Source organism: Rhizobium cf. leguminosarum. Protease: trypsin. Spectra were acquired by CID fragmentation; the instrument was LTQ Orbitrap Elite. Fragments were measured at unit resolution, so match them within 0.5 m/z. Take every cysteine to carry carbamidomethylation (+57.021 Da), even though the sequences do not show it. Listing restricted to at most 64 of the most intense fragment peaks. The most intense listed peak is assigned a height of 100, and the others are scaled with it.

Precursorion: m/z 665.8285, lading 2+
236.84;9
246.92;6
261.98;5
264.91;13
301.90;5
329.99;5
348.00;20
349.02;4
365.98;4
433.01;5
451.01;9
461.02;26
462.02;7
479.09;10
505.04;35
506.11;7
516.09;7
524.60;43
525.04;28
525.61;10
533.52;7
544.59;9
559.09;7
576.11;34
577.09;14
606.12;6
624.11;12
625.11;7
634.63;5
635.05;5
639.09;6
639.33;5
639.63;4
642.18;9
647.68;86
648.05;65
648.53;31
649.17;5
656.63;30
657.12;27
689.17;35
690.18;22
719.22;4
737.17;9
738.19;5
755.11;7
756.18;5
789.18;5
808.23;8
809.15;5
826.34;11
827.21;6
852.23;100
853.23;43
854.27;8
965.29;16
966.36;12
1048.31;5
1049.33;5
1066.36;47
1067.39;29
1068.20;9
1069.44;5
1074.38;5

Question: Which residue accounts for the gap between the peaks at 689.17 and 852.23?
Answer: The observed gap, 163.06, agrees with the residue mass of tyrosine (Y), 163.06.

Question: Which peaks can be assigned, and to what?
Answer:
261.98,y2 +DK
505.04,y4 +NE
576.11,y5 +A
689.17,y6 +I
852.23,y7 +Y
965.29,y8 +I
1066.36,y9 +T
264.91,b2 +YT
365.98,b3 +T
479.09,b4 +I
642.18,b5 +Y
755.11,b6 +I
826.34,b7 +A
559.09,y5-NH3
1048.31,y9-H2O
1049.33,y9-NH3
246.92,b2-H2O
348.00,b3-H2O
461.02,b4-H2O
624.11,b5-H2O
737.17,b6-H2O
808.23,b7-H2O
236.84,a2
451.01,a4
656.63,prec-H2O^2
506.11,y4+i
577.09,y5+i
738.19,b6-H2O+i
809.15,b7-H2O+i
827.21,b7+i
853.23,y7+i
966.36,y8+i
1067.39,y9+i

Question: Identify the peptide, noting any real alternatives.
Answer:
1) YTTIYIANEDK (prob. 0.99)